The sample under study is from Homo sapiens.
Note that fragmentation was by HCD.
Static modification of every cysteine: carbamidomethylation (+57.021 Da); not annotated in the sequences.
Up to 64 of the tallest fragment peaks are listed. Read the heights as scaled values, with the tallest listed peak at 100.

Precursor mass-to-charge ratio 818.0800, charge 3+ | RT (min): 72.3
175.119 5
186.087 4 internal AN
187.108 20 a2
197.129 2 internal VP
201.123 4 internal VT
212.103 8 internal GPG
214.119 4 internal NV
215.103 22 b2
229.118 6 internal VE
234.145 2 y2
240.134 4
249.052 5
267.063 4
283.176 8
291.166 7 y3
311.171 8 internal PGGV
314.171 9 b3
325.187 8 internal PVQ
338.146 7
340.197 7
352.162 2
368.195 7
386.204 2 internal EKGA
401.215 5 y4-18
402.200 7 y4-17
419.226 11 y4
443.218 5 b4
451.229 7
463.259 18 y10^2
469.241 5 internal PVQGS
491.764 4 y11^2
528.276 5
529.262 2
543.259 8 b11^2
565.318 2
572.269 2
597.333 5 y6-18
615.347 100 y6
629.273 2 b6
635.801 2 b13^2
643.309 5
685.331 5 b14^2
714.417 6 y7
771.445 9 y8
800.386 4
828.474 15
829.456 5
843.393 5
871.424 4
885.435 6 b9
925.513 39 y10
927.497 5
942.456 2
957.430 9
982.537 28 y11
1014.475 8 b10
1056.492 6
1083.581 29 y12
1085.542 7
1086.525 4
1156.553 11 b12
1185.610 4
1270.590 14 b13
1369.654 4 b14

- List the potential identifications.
  DVVEGEKGAEAANVTGPGGVPVQGSK - 99%